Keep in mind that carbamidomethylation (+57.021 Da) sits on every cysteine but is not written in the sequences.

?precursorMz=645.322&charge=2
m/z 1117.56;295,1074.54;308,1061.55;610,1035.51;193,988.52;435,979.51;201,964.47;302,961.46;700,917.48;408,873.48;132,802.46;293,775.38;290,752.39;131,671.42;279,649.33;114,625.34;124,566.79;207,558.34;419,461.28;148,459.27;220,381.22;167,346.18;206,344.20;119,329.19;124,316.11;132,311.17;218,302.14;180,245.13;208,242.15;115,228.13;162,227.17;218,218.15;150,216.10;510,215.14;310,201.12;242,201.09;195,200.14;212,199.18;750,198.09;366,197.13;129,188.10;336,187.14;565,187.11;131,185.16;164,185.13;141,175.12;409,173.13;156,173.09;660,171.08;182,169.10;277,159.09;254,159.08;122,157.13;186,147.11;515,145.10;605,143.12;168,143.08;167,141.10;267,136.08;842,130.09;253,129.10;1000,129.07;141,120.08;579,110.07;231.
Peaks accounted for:
175.12  y1
346.18  y3
459.27  y4
558.34  y5
671.42  y6
802.46  y7
917.48  y8
988.52  y9
1117.56  y10
173.09  b2
302.14  b3
145.10  a2
344.20  MIV internal
ID: TAEADMIVLGNR
Posterior probability: 0.90
Next best: -
PTMs: none | Chemical formula: C53H92N16O19S | Explained intensity: 24% | Bond coverage: 9 of 11 | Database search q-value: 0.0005 | Neutral mass: 1288.629 Da | Order not fixed by the main ion series: T1-A2, G10-N11

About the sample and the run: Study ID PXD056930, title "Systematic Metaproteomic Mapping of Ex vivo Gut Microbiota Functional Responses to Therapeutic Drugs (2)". Conditions of this sample: organism: human gut metagenome; material: feces (ex vivo cultured gut microbiota). Proteins were digested with trypsin. Note that the data were acquired on Orbitrap Exploris 480 with HCD fragmentation.